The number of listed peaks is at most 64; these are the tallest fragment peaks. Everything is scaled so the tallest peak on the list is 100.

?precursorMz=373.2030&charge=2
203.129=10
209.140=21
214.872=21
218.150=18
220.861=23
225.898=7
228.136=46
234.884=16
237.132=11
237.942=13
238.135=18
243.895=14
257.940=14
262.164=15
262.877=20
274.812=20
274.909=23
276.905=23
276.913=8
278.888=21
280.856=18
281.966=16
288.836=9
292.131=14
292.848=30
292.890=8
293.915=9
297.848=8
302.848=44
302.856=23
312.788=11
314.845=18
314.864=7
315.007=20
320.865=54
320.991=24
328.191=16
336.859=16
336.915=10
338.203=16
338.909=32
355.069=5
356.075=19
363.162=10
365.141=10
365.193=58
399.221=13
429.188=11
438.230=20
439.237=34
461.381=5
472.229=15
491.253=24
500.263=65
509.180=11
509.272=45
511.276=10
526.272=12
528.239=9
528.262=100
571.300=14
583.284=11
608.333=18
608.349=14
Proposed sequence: HVAGYAK
Reliability: fairly confident
Elemental formula: C34H52N10O9 | Share of listed intensity explained: 32% | Cleavages seen: 5 of 6 | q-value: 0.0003 | Protein: ATP-binding protein Uup (uup, Q45978) | Precursor neutral mass: 744.391 Da
Peak labels: 209.140 a2, 218.150 y2, 228.136 internal VAG, 237.132 b2, 292.131 internal AGY, 365.193 b4, 438.230 y4, 500.263 a5, 509.272 y5, 528.262 b5, 608.333 y6

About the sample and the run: The sample is from Caulobacter vibrioides NA1000. Sample conditions: strain: NA1000; medium: PYE. For digestion, trypsin was used. Spectra were acquired on timsTOF Pro.